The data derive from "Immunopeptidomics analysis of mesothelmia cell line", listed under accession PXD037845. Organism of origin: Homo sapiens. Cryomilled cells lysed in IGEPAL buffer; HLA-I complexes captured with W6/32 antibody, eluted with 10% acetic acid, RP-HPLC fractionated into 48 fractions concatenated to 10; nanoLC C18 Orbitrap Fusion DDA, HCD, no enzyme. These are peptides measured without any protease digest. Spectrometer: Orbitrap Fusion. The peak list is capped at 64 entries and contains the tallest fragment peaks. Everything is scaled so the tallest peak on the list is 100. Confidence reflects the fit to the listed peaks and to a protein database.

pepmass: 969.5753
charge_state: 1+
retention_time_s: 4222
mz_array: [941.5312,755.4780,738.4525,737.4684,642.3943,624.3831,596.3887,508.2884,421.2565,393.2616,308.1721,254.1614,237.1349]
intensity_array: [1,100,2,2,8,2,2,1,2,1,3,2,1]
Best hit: VDPRAISVL
Assignment confidence: 0.60
Measured neutral mass: 968.568 Da
Annotated peaks:
* 755.4780 = y7
* 737.4684 = y7-H2O
* 738.4525 = y7-NH3
* 254.1614 = PR internal
* 624.3831 = PRAISV internal